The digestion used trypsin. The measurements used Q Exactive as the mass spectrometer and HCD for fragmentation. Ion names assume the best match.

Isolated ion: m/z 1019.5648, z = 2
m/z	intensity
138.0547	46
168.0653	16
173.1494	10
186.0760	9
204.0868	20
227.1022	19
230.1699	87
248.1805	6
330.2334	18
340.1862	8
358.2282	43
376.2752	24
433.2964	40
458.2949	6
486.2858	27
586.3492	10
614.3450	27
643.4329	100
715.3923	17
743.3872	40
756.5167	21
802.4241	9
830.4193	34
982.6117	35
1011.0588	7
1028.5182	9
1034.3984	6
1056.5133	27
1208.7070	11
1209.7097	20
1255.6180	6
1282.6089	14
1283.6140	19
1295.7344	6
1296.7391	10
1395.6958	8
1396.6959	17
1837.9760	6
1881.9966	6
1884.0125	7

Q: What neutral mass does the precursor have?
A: By the relation M = (m/z − 1.00728) × 2, M is 2037.115 Da.

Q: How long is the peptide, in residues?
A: Peptide length = 14 residues.

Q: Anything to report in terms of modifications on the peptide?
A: Yes, modified as follows: a TMT 6/10/11-plex tag on the N-terminus and a TMT 6/10/11-plex tag on K14.

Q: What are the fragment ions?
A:
mz,ion
376.2752,y1 +K(+229.16)
433.2964,y2 +G
643.4329,y4 +PL
756.5167,y5 +L
982.6117,y7 +PE
1208.7070,y9 +PE
1295.7344,y10 +S
358.2282,b1 +(+229.16)-Q
486.2858,b2 +Q
614.3450,b3 +Q
743.3872,b4 +E
830.4193,b5 +S
1056.5133,b7 +PE
1282.6089,b9 +PE
1395.6958,b10 +L
330.2334,a1
458.2949,a2
586.3492,a3
715.3923,a4
802.4241,a5
1028.5182,a7
1011.0588,prec-NH3++
227.1022,PE internal
340.1862,PEL internal
230.1699,whole tag
1283.6140,b9 isotope

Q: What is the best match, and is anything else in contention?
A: {"(+229.16)-QQQESPEPELPLGK(+229.16)": "99%"}

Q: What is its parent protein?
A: Involucrin (Ivl, P48997), residues 264 to 277; it is shared, with other genes numbering 2.

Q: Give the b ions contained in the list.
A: b1, b2, b3, b4, b5, b7, b9 and b10.